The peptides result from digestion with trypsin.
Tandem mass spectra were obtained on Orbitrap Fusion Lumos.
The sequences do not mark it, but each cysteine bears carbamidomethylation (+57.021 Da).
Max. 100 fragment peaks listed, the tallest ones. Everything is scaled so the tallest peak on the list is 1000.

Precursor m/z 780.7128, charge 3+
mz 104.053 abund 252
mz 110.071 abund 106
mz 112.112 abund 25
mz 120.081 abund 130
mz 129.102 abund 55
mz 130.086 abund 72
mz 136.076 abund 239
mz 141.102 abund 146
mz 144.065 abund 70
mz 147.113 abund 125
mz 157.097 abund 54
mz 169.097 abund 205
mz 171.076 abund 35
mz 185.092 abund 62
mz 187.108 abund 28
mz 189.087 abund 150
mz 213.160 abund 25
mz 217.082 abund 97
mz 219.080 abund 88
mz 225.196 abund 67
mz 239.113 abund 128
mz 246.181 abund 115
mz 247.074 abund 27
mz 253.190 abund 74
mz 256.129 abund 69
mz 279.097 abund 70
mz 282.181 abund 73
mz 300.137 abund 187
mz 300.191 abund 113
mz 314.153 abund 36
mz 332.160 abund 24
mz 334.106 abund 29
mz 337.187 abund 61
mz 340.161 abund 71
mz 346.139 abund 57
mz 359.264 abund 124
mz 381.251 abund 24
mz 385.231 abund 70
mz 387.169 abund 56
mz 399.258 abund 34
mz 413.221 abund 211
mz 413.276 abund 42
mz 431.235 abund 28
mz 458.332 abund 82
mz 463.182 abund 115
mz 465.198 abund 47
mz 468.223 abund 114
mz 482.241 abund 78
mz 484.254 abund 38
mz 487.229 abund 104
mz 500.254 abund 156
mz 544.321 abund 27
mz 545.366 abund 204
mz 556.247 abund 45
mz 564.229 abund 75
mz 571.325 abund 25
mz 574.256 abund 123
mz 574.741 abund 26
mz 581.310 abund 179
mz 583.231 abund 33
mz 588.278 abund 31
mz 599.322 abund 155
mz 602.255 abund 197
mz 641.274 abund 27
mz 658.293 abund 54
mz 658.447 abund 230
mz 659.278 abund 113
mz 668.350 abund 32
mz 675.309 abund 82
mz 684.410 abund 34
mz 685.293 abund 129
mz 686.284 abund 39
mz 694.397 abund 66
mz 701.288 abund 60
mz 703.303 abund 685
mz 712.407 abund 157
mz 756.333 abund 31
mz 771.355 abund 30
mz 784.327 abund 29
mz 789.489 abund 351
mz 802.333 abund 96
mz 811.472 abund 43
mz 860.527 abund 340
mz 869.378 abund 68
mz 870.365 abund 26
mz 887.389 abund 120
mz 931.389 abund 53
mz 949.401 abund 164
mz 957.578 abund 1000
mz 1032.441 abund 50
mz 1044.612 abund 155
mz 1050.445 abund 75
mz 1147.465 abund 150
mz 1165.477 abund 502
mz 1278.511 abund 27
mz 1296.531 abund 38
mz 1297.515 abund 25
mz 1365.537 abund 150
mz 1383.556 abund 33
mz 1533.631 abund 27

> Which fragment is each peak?
104.053 immonium M | 110.071 immonium H | 120.081 immonium F | 129.102 y1-H2O | 130.086 y1-NH3 | 136.076 immonium Y | 141.102 int. PA-CO | 147.113 y1 | 157.097 int. PS-CO | 169.097 int. PA | 185.092 int. PS | 187.108 int. SV | 189.087 a2 | 213.160 int. VL | 217.082 b2 | 219.080 int. MS | 239.113 int. TH | 246.181 y2 | 247.074 int. DM | 256.129 int. SPA | 279.097 int. YD | 282.181 int. LSV-H2O | 300.137 int. PAM | 300.191 int. LSV | 314.153 int. MLS-H2O | 332.160 int. MLS | 334.106 int. DMS | 340.161 int. THT | 346.139 b3-H2O | 359.264 y3 | 387.169 int. MSPA | 399.258 int. SVLV | 413.221 int. PAML | 413.276 int. LSVL | 458.332 y4 | 463.182 int. PSYD | 465.198 b4 | 487.229 int. TFTH | 500.254 int. PAMLS | 545.366 y5 | 599.322 int. PAMLSV | 602.255 b5 | 658.447 y6 | 675.309 a6 | 685.293 b6-H2O | 703.303 b6 | 789.489 y7 | 860.527 y8 | 869.378 b8-H2O | 887.389 b8 | 957.578 y9 | 1032.441 b9-H2O | 1044.612 y10 | 1050.445 b9 | 1147.465 b10-H2O | 1165.477 b10 | 1278.511 b11-H2O | 1365.537 b12-H2O | 1383.556 b12 | 1533.631 b14-H2O

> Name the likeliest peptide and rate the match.
DTFTHTPSYDMSPAMLSVLVK
Chance of being right: 99%
Alternatives: none in contention